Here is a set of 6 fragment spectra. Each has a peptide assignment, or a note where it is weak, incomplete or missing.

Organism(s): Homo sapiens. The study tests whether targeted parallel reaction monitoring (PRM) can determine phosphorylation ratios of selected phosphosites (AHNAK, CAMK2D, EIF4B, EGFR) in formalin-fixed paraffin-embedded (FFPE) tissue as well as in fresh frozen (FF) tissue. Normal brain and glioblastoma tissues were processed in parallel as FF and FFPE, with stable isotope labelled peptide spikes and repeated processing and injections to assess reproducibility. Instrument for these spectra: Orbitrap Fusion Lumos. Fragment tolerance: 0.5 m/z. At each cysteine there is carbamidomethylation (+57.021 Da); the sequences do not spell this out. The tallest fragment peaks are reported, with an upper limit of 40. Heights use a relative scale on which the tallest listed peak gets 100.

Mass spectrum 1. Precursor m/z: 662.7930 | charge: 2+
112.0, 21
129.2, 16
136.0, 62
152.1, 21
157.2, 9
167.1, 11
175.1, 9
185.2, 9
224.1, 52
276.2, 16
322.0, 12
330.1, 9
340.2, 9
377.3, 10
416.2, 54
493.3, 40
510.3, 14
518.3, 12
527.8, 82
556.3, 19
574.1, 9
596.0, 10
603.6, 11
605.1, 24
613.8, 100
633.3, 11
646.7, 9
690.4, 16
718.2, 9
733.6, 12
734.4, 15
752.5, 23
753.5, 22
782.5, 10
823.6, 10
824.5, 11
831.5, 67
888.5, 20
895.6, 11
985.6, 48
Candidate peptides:
  ATS[Phospho]PGPTDLETR 0.95
  AT[Phospho]SPGPTDLETR 0.05
The doubt is over which residue is modified.
Fragment annotation, assuming the first: y1-H2O (157.2) | y1 (175.1) | y2 (276.2) | b3 (340.2) | y7 2+ (416.2) | y9 2+ or b6-H3PO4 (493.3) | y4 (518.3) | y10-H3PO4 2+ (527.8) | p-H3PO4 2+ (613.8) | y5 (633.3) | y6 (734.4) | y7 (831.5) | y8 (888.5) | y9 (985.6)

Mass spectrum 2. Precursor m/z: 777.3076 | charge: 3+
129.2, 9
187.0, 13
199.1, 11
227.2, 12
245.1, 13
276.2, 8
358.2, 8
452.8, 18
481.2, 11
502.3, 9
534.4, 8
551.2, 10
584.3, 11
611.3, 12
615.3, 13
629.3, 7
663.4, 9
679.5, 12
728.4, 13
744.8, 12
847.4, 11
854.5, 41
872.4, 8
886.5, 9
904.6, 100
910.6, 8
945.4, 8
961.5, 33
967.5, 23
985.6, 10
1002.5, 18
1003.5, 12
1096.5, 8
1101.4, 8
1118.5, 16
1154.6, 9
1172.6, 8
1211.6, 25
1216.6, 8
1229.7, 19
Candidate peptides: no reliable match

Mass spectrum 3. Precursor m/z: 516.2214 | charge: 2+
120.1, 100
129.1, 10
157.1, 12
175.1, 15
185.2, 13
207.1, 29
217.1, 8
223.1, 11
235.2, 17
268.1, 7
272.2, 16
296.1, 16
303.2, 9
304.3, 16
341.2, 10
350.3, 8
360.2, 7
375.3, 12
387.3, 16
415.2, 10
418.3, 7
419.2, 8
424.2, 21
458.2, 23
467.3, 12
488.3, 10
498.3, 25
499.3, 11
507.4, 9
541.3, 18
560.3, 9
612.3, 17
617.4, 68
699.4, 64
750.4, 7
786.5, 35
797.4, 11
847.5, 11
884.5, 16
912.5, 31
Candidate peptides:
  FSSAT[Phospho]WPR 0.95
Fragment annotation: y1-H2O (157.1) | y1 (175.1) | a2 (207.1) | b2-H2O (217.1) | b2 (235.2) | y2 (272.2) | b3-H2O (304.3) | y6-H3PO4 2+ (350.3) | b4-H2O (375.3) | y3 (458.2) | p-H3PO4 2+ (467.3) | p-H2O 2+ (507.4) | y4-H3PO4 (541.3) | y5-H3PO4 (612.3) | y6-H3PO4 (699.4) | y7-H3PO4 (786.5) | y6 (797.4) | y7 (884.5)

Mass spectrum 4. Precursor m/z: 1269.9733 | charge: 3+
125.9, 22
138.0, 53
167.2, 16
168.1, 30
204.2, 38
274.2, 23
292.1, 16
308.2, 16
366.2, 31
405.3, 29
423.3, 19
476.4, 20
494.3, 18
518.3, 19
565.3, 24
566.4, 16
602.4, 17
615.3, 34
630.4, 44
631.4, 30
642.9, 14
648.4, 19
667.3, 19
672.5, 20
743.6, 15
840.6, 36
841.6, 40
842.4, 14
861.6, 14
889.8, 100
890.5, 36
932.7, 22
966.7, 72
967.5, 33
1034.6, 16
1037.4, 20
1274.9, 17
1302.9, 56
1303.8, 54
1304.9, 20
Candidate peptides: no confident match

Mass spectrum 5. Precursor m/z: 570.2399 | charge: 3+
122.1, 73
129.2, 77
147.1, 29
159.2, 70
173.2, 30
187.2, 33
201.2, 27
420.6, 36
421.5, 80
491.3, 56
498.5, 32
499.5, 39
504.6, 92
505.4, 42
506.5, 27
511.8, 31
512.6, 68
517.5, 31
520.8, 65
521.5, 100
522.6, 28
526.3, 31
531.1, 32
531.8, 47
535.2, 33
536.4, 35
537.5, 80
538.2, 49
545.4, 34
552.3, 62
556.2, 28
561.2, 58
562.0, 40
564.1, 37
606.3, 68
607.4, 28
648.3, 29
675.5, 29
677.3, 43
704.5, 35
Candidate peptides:
  SVEHVS[Phospho]PDTADAESGK 0.95
Fragment annotation: y1-H2O (129.2) | y1 (147.1) | a2 (159.2) | b2 (187.2) | y5 (491.3) | p-H3PO4 3+ (537.5) | b5 or b10 2+ (552.3) | y6 (606.3) | y6 M+1 (607.4) | y13-H3PO4 2+ (648.3) | y7 (677.3) | b14-H3PO4 2+ (704.5)

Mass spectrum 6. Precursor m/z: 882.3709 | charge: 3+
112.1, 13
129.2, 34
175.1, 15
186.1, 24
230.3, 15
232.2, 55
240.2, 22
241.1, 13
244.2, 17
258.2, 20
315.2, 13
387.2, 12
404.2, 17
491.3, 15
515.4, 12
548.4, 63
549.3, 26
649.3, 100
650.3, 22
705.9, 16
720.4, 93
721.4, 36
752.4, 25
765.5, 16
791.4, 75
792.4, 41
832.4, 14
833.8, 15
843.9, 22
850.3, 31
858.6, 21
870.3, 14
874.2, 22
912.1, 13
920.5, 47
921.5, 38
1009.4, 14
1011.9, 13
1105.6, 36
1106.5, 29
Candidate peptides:
  KTS[Phospho]GLGQEQEEGSEGQEAATGSGDGR 0.75
  KT[Phospho]SGLGQEQEEGSEGQEAATGSGDGR 0.25
The doubt is over which residue is modified.
Fragment annotation, assuming the first: y1 (175.1) | b2 (230.3) | y2 (232.2) | y4-NH3 (387.2) | y4 (404.2) | y5 (491.3) | y6 (548.4) | y7 (649.3) | y7 M+1 (650.3) | y8 (720.4) | y8 M+1 (721.4) | b7 (752.4) | y9 (791.4) | y9 M+1 (792.4) | y10 (920.5) | b9 (1009.4) | y20 2+ (1011.9) | y12 (1105.6) | y12 M+1 (1106.5)